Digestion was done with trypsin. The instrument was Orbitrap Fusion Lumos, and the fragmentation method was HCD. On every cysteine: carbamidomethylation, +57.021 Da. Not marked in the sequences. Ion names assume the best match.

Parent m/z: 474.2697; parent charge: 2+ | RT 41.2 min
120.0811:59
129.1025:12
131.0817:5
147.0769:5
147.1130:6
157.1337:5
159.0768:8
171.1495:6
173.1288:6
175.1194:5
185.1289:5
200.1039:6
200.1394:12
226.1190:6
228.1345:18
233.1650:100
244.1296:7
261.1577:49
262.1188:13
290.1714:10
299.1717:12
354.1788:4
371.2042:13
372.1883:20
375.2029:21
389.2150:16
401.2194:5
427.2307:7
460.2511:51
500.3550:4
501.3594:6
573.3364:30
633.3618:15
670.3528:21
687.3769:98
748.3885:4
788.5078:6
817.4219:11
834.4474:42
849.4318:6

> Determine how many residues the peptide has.
Number of residues: 8.

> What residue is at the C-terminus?
Lysine (K).

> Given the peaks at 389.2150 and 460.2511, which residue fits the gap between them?
The peaks are 71.0361 apart, matching alanine (A) with residue mass 71.0371.

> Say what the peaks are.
[(120.08, "F immonium"), (129.10, "y1-H2O"), (147.11, "y1"), (157.13, "internal LA-CO"), (185.13, "internal LA"), (200.10, "internal AQ"), (200.14, "internal NL-CO"), (228.13, "internal NL"), (233.17, "a2"), (244.13, "y2-NH3"), (261.16, "b2"), (262.12, "internal FN"), (299.17, "internal NLA"), (371.20, "y3-H2O"), (372.19, "y3-NH3"), (375.20, "b3"), (389.22, "y3"), (427.23, "internal NLAQ"), (460.25, "y4"), (573.34, "y5"), (670.35, "b6-NH3"), (687.38, "b6"), (817.42, "y7-NH3"), (834.45, "y7")]

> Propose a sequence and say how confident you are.
1) LFNLAQNK	0.99

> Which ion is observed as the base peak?
mz=233.1650; ion=a2; description=the first 2 residues (LF), charge 1+, minus CO

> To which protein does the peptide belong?
ABC transporter, substrate-binding protein, aliphatic sulfonate (Moth_0465, Q2RL93), residues 291 to 298; number of other genes with the same peptide: 2.